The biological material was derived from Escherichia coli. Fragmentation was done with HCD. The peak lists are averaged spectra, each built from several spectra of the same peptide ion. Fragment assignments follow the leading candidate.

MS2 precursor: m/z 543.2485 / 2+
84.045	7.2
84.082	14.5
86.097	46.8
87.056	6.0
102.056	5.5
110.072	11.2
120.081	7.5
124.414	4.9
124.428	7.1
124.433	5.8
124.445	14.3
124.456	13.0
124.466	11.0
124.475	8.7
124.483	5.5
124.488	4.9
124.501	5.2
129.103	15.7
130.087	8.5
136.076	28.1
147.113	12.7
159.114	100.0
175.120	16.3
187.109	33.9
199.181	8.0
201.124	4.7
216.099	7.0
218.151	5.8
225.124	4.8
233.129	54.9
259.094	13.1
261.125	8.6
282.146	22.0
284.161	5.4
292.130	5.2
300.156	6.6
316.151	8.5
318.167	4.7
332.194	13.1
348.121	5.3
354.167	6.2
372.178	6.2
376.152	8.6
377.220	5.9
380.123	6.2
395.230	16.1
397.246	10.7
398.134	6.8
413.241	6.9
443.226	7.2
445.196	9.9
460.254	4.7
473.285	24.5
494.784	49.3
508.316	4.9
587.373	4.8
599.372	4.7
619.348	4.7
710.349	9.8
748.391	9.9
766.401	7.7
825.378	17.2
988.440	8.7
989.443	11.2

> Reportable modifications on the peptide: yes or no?
No, none to report.

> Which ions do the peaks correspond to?
| m/z | ion |
|---|---|
| 147.113 | y1 +K |
| 218.151 | y2 +A |
| 332.194 | y3 +N |
| 460.254 | y4 +Q |
| 710.349 | y6 +SY |
| 825.378 | y7 +D |
| 988.440 | y8 +Y |
| 261.125 | b2 +PY |
| 376.152 | b3 +D |
| 129.103 | y1-H2O |
| 130.087 | y1-NH3 |
| 201.124 | y2-NH3 |
| 443.226 | y4-NH3 |
| 233.129 | a2 |
| 84.045 | Q-NH3 immonium |
| 84.082 | K-NH3 immonium |
| 87.056 | N immonium |
| 136.076 | Y immonium |

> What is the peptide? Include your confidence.
PYDSYQNAK
Estimated confidence: 99%